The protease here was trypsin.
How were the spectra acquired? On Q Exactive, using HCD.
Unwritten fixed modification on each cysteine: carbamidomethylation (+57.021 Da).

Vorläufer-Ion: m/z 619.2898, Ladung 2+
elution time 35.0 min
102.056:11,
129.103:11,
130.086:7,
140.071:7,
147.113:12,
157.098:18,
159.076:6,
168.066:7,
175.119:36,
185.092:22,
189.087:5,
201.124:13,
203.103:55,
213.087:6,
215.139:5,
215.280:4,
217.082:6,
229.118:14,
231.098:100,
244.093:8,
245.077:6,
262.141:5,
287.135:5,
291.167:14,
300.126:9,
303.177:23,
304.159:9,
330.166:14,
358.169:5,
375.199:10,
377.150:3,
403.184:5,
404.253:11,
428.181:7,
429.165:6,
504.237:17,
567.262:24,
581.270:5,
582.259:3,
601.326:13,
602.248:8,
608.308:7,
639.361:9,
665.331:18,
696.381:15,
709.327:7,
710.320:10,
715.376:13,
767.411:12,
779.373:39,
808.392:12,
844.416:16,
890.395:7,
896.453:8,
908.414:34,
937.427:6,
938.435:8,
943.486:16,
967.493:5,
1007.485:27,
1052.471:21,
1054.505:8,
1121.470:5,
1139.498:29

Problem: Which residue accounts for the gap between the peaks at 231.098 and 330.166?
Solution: For a gap of 99.068, the match is valine (V), with residue mass 99.068.

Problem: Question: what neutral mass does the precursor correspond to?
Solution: Computed: 1236.565 Da. Method: (m/z − 1.00728) × 2.

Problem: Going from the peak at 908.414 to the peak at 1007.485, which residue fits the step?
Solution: The two peaks differ by 99.071; this matches valine (V), residue mass 99.068.

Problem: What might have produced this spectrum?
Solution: TEVENGGM[+15.9949]LGSK, secure

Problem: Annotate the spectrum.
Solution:
- 102.056: immonium E
- 129.103: y1-H2O
- 130.086: y1-NH3
- 147.113: y1
- 201.124: internal EV-CO
- 203.103: a2
- 213.087: b2-H2O
- 229.118: internal EV
- 231.098: b2
- 244.093: internal EN
- 291.167: y3
- 330.166: b3
- 404.253: y4
- 608.308: y6
- 665.331: y7
- 715.376: y8-CH4SO
- 779.373: y8
- 844.416: y9-CH4SO
- 908.414: y9
- 943.486: y10-CH4SO
- 1007.485: y10

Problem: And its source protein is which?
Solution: Pyruvate kinase PKM (PKM, P00548, Gallus gallus), residues 194 to 205; number of other genes with the same peptide: 1.

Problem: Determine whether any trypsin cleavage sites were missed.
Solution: Count: 0.